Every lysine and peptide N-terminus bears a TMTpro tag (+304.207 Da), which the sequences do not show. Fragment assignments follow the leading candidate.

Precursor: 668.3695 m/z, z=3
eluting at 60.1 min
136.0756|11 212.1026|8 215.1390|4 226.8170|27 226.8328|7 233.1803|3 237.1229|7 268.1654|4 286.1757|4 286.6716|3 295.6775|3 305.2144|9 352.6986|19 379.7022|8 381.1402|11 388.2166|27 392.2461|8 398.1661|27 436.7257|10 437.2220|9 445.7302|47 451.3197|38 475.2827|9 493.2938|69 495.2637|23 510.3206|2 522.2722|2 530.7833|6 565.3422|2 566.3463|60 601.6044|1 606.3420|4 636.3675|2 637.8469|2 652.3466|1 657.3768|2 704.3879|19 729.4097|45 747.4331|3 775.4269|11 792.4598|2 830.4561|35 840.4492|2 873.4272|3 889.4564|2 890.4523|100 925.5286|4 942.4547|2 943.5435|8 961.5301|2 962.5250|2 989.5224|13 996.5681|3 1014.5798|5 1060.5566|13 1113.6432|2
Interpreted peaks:
m/z 451.3197: y1 +K
m/z 566.3463: y2 +D
m/z 729.4097: y3 +Y
m/z 830.4561: y4 +T
m/z 943.5435: y5 +L
m/z 1014.5798: y6 +A
m/z 1113.6432: y7 +V
m/z 392.2461: b1 +S
m/z 493.2938: b2 +T
m/z 704.3879: b4 +PN
m/z 775.4269: b5 +A
m/z 890.4523: b6 +D
m/z 989.5224: b7 +V
m/z 1060.5566: b8 +A
m/z 925.5286: y5-H2O
m/z 996.5681: y6-H2O
m/z 475.2827: b2-H2O
m/z 873.4272: b6-NH3
m/z 747.4331: a5
m/z 961.5301: a7
m/z 212.1026: int(PN)
m/z 215.1390: int(LT)
m/z 268.1654: int(ALT-H2O)
m/z 286.1757: int(ALT)
m/z 398.1661: int(PNAD)
m/z 136.0756: Y immonium
m/z 305.2144: intact tag
m/z 962.5250: a7 isotope
Proposed peptides:
* STPNADVALTYDK (prob. 0.99)
Modifications: only the fixed ones
Share of listed intensity explained: 69%
Bond coverage: 11 of 12
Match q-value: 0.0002
Observed mass: 2002.087 Da

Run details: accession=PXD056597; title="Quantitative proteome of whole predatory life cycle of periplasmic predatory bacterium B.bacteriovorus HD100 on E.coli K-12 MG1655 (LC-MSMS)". The sample analysed here came from Bdellovibrio bacteriovorus HD100. Peptides were generated by digestion with trypsin. For these measurements the instrument was Orbitrap Fusion Lumos.